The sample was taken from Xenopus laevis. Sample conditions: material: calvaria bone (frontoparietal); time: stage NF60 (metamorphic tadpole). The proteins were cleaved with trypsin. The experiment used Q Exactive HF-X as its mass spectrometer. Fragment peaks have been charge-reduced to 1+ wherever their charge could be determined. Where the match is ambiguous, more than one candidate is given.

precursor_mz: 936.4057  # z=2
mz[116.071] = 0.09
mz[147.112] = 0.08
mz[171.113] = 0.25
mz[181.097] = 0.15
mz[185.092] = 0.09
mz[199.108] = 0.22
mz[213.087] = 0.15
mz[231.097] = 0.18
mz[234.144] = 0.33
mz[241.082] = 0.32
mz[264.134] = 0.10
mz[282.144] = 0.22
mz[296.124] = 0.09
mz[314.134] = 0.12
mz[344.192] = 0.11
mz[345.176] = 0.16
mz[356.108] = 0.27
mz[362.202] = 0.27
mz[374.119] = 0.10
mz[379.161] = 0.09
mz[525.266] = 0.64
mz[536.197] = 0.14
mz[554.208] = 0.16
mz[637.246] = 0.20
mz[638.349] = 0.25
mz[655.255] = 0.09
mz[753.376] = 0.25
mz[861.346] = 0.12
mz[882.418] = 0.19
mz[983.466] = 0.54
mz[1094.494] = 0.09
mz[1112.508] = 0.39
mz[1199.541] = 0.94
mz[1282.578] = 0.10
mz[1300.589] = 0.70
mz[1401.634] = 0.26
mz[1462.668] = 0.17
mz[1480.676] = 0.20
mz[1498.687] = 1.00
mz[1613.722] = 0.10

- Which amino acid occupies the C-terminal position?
  Lysine (K).

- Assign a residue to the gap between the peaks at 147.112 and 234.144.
  The residue mass of serine (S) is 87.032, which matches the gap of 87.032.

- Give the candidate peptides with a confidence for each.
  EEDPTTSETEDIYQSK (0.99)

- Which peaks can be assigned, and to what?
  147.11 -> y1, 171.11 -> internal PT-28, 181.10 -> internal PT-18, 185.09 -> internal DP-28, 199.11 -> internal PT, 213.09 -> internal DP, 231.10 -> a2, 234.14 -> y2, 241.08 -> b2-18, 296.12 -> internal DPT-18, 314.13 -> internal DPT, 344.19 -> y3-18, 345.18 -> y3-17, 356.11 -> b3-18, 362.20 -> y3, 374.12 -> b3, 379.16 -> internal YQS, 525.27 -> y4, 554.21 -> b5-18, 638.35 -> y5, 655.26 -> b6-18, 753.38 -> y6, 882.42 -> y7, 983.47 -> y8, 1094.49 -> y9-18, 1112.51 -> y9, 1199.54 -> y10, 1282.58 -> y11-18, 1300.59 -> y11, 1401.63 -> y12, 1480.68 -> y13-18, 1498.69 -> y13, 1613.72 -> y14